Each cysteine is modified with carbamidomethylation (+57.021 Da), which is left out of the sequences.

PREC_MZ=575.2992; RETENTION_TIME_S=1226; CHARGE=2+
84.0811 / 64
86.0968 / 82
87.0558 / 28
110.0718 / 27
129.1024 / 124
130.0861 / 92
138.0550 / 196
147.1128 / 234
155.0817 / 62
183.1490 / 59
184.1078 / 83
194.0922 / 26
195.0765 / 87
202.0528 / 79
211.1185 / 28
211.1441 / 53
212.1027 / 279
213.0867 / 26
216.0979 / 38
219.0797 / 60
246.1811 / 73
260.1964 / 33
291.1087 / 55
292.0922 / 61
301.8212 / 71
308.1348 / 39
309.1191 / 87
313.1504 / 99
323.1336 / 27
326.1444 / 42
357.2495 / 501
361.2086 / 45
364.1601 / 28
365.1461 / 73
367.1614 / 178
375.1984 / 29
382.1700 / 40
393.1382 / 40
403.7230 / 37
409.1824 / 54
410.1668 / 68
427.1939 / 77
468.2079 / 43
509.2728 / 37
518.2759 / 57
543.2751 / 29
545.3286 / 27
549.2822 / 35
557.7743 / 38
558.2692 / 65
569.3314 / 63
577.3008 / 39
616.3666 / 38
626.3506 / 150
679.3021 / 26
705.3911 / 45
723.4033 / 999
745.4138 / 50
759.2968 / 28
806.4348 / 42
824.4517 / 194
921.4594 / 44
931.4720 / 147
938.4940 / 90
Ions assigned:
147.1128	y1 +K
260.1964	y2 +I
357.2495	y3 +P
569.3314	y5 +PD
626.3506	y6 +G
723.4033	y7 +P
824.4517	y8 +T
938.4940	y9 +N
518.2759	y10^2+ +P
212.1027	b2 +NP
326.1444	b3 +N
427.1939	b4 +T
129.1024	y1-18
130.0861	y1-17
705.3911	y7-18
806.4348	y8-18
403.7230	y8-18^2+
921.4594	y9-17
509.2728	y10-18^2+
194.0922	b2-18
195.0765	b2-17
308.1348	b3-18
309.1191	b3-17
409.1824	b4-18
410.1668	b4-17
87.0558	a1
184.1078	a2
155.0817	int. PG
183.1490	int. PI-28
211.1441	int. PI
213.0867	int. PD
216.0979	int. NT
313.1504	int. PNT
367.1614	int. PGPD
577.3008	int. PGPDPI
84.0811	imm K-17
86.0968	imm L/I
Peptide call: NPNTPGPDPIK
Estimated probability: 99%
Share of listed intensity explained: 75%
Bond coverage: 9 of 10
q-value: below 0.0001
Source protein: ubiquitinyl hydrolase 1 (SMACR_08750, A0A8S9A009)
Species: Sordaria macrospora
Measured neutral mass: 1148.584 Da
Residues the ladder does not order: P7-D8

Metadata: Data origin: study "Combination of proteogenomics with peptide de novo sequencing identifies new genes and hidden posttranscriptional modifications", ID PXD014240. Species sampled: Sordaria macrospora. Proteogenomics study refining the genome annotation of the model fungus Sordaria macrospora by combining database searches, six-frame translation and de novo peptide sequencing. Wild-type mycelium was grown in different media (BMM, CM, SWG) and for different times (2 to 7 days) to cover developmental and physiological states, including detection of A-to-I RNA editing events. Experimental condition: strain: R19027 (wild type); genotype: wild type; genome: PRJNA391581; material: mycelium; time: 7 days; medium: BMM liquid medium; method: trypsin digestion, pH 8. Enzymatic digestion was performed using trypsin.